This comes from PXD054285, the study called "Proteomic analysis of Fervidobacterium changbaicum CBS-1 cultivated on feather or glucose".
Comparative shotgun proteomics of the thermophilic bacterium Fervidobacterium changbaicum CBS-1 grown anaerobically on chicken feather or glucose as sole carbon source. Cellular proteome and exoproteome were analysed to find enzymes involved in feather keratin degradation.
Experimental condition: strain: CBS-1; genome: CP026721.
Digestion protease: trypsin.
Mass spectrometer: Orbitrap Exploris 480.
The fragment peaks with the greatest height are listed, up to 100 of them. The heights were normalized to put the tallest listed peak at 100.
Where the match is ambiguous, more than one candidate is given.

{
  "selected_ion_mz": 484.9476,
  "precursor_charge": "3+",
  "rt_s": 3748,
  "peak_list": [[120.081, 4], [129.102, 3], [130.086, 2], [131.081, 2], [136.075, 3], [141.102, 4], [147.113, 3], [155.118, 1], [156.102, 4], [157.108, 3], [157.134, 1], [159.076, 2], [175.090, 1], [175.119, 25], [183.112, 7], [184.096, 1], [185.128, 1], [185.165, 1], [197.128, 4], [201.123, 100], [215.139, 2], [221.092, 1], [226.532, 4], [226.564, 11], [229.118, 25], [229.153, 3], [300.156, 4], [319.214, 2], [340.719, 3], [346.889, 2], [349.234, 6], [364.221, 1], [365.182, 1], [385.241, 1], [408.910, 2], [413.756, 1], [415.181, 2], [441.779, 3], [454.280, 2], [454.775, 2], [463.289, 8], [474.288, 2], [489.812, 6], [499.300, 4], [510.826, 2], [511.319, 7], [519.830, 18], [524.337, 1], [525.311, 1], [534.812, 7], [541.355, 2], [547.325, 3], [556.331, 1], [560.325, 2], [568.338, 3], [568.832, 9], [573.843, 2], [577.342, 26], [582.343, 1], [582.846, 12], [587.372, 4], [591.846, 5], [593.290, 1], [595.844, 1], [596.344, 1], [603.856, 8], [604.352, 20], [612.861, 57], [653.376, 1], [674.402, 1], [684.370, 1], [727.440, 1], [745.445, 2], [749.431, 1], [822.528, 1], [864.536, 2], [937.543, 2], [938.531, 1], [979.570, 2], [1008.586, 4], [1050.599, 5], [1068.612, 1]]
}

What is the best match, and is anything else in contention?
DLADIVERPLRR (0.99)

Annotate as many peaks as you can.
201.123 [a2], 612.861 [y10^2+], 577.342 [y9^2+], 175.119 [y1], 229.118 [b2], 604.352 [y10-17^2+], 519.830 [y8^2+], 568.832 [y9-17^2+], 603.856 [y10-18^2+], 463.289 [y7^2+], 511.319 [y8-17^2+], 349.234 [y5^2+], 300.156 [b3], 568.338 [y9-18^2+], 340.719 [y5-17^2+], 157.108 [y1-18], 454.775 [y7-17^2+], 408.910 [y10^3+], 510.826 [y8-18^2+], 541.355 [y4], 454.280 [y7-18^2+], 415.181 [b4], 524.337 [y4-17], 413.756 [y6^2+], 185.128 [int LA], 157.134 [int LA-28]